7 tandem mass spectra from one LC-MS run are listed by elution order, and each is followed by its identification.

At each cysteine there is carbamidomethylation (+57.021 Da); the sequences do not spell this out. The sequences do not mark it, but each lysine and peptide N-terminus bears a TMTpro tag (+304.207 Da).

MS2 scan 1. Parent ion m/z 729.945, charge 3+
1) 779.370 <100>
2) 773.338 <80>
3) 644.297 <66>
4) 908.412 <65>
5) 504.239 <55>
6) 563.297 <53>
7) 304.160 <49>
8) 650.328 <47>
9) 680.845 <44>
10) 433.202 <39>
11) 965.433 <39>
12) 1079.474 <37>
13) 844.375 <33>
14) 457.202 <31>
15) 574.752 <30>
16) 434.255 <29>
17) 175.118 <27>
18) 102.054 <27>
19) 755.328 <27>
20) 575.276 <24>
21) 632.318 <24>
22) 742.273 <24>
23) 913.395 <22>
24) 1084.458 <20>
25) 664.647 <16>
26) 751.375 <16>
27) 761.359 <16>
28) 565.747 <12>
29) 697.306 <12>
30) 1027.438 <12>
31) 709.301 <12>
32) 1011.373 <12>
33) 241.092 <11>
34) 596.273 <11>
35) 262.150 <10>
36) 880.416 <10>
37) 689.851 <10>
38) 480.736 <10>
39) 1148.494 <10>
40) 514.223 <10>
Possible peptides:
  EESEEGNS[Phospho]AES[Phospho]AAEER - 0.99
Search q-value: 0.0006
Neutral mass: 2186.813 Da
Ions assigned: 102.054 is Imm-E | 175.118 is y1 | 304.160 is y2 | 433.202 is y3 | 434.255 is b1 | 504.239 is y4 | 563.297 is b2 | 575.276 is y5 | 632.318 is b3-18 | 644.297 is y6-98 | 650.328 is b3 | 742.273 is y6 | 751.375 is a4 | 761.359 is b4-18 | 773.338 is y7-98 | 779.370 is b4 | 844.375 is y8-98 | 880.416 is a5 | 908.412 is b5 | 965.433 is b6 | 1011.373 is y9-98 | 1079.474 is b7 | 1148.494 is b8-98

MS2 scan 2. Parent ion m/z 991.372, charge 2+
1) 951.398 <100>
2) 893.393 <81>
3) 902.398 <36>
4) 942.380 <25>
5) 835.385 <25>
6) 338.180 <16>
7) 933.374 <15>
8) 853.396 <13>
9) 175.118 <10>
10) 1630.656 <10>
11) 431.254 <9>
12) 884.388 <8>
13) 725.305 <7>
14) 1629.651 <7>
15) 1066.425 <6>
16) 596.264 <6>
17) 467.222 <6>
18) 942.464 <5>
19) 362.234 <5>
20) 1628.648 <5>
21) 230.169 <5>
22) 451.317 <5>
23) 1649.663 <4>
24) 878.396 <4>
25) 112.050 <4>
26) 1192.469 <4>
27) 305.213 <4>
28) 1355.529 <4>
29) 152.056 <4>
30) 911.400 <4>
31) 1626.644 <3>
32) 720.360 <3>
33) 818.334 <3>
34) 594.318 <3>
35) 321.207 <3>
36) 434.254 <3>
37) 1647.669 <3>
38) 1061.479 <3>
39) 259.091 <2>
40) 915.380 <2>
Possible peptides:
  GS[Phospho]YGS[Phospho]DPEEEEYR - 0.99
Neutral mass: 1980.729 Da
Ions assigned: 175.118 is y1 | 259.091 is int(EE) | 305.213 is intact tag | 338.180 is y2 | 362.234 is b1 | 431.254 is b2-98 | 467.222 is y3 | 594.318 is b3-98 | 596.264 is y4 | 725.305 is y5 | 818.334 is b5-98 | 942.380 is prec-98^2 | 951.398 is y7 | 1066.425 is y8 | 1192.469 is y10-98 | 1355.529 is y11-98

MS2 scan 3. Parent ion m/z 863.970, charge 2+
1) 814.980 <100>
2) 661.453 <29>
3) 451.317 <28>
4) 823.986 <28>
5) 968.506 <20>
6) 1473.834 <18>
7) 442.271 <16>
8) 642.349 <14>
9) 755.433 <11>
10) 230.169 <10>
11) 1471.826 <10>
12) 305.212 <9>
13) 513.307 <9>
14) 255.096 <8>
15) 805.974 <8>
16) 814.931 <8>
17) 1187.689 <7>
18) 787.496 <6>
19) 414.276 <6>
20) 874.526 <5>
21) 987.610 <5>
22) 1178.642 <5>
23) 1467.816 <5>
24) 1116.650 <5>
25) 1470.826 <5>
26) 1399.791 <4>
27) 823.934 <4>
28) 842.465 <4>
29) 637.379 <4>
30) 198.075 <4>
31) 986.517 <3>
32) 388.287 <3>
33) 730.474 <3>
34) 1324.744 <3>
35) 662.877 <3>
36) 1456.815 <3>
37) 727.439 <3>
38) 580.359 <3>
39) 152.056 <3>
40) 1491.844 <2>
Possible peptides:
  HAELSGS[Phospho]PLK - 0.98
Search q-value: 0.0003
Neutral mass: 1725.925 Da
Ions assigned: 305.212 is intact tag | 414.276 is a1 | 442.271 is b1 | 451.317 is y1 | 513.307 is b2 | 642.349 is b3 | 661.453 is y3 | 727.439 is a4 | 730.474 is y4-98 | 755.433 is b4 | 787.496 is y5-98 | 814.980 is prec-98^2 | 842.465 is b5 | 874.526 is y6-98 | 968.506 is b7-98 | 987.610 is y7-98 | 1116.650 is y8-98 | 1178.642 is b9-98 | 1187.689 is y9-98

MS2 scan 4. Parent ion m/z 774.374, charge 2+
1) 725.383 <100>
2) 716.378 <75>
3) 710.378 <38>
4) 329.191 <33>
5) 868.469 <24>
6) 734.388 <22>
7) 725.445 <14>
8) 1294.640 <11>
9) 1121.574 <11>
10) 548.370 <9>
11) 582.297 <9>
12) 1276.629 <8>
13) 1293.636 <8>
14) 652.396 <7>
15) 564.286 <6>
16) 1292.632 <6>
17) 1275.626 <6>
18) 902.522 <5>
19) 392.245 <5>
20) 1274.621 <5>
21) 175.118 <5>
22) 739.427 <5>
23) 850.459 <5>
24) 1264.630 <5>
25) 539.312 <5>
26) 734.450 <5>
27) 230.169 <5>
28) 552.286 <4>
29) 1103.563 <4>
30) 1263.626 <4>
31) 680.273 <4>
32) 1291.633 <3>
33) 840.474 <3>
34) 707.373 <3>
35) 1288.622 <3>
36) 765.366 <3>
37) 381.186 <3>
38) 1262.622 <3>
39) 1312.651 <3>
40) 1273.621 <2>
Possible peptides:
  SFLSEPSS[Phospho]PGR - 0.85
  SFLSEPS[Phospho]SPGR - 0.15
Same sequence; the site is what is uncertain.
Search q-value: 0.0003
Neutral mass: 1546.733 Da
Ions assigned (first sequence): 175.118 is y1 | 329.191 is y3 | 392.245 is b1 | 539.312 is b2 | 582.297 is y6-98 | 652.396 is b3 | 680.273 is y6 | 725.383 is prec-98^2 | 739.427 is b4 | 765.366 is prec-18^2 | 840.474 is a5 | 850.459 is b5-18 | 868.469 is b5 | 1121.574 is b8-98

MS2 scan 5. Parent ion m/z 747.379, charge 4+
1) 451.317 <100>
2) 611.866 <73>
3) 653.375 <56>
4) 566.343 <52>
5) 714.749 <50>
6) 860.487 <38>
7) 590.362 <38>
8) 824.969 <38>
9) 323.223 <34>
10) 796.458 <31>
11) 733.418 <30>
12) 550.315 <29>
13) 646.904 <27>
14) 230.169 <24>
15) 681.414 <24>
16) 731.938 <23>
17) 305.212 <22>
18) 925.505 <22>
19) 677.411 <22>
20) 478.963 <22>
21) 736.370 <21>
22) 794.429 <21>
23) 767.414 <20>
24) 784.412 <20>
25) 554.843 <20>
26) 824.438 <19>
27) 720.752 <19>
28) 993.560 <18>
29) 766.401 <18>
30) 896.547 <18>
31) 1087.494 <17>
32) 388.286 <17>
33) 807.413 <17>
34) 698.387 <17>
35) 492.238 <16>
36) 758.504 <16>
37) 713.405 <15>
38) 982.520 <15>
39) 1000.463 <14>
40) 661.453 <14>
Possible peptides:
  KLEEALS[Phospho]TEGAEDTGNSDK - 0.90
  KLEEALST[Phospho]EGAEDTGNSDK - 0.10
Same sequence; the site is what is uncertain.
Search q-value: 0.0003
Neutral mass: 2985.487 Da
Ions assigned (first sequence): 305.212 is intact tag | 451.317 is y1 | 554.843 is b4^2 | 566.343 is y2 | 590.362 is b5^2 | 646.904 is b6^2 | 653.375 is y3 | 681.414 is b7-98^2 | 731.938 is b8-98^2 | 767.414 is y4 | 796.458 is b9-98^2 | 807.413 is y5-17 | 824.438 is y5 | 824.969 is b10-98^2 | 860.487 is b11-98^2 | 982.520 is b13-98^2

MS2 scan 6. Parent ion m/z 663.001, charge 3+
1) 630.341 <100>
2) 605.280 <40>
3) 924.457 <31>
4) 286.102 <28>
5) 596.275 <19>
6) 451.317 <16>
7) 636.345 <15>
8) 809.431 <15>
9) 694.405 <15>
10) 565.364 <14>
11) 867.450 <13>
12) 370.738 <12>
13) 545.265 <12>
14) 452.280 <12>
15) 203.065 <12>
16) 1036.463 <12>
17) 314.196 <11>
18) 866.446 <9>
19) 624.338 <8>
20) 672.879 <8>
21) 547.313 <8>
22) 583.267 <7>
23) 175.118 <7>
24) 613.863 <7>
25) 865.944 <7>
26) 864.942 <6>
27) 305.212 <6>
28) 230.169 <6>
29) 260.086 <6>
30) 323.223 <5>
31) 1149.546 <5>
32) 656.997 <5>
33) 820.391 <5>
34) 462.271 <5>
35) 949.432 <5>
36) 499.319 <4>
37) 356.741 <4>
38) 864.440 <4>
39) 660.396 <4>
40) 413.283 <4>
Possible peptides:
  RPS[Phospho]LLSEFQPGSER - 0.95
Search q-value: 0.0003
Neutral mass: 1985.981 Da
Ions assigned: 175.118 is y1 | 305.212 is intact tag | 314.196 is b3-98^2 | 370.738 is b4-98^2 | 545.265 is y5 | 630.341 is prec-98^3 | 656.997 is prec-18^3 | 672.879 is b9-98^2 | 820.391 is y7 | 949.432 is y8 | 1036.463 is y9 | 1149.546 is y10

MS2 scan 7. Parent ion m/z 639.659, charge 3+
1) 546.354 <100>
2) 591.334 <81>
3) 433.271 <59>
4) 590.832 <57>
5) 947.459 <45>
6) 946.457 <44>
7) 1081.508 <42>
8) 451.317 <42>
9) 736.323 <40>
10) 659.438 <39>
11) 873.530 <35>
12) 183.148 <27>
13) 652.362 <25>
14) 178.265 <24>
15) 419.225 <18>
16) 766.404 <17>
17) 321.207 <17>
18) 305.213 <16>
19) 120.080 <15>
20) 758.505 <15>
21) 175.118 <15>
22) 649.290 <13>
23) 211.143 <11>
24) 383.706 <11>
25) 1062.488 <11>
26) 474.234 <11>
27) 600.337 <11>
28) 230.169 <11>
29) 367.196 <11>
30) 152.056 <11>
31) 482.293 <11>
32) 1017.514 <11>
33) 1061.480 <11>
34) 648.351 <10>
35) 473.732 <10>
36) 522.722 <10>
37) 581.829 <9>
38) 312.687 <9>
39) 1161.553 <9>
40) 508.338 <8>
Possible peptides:
  QIIVDPLSFS[Phospho]EER - 0.85
Neutral mass: 1915.955 Da
Ions assigned: 120.080 is Imm-F | 175.118 is y1 | 183.148 is int(PL-28) | 211.143 is int(PL) | 305.213 is intact tag | 433.271 is b1 | 473.732 is y8-98^2 | 474.234 is y8-98^2 iso1 | 522.722 is y8^2 | 546.354 is b2 | 649.290 is y5-98 | 659.438 is b3 | 736.323 is y6-98 | 758.505 is b4 | 873.530 is b5 | 946.457 is y8-98 | 947.459 is y8-98 iso1 | 1061.480 is y9-98 | 1062.488 is y9-98 iso1

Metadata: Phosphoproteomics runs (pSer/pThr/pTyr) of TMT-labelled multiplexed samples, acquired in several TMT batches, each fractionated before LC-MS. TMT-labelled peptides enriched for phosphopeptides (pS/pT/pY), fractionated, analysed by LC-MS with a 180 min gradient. Sample details: fraction: 1. The sample was digested using trypsin. The experiment used HCD for fragmentation.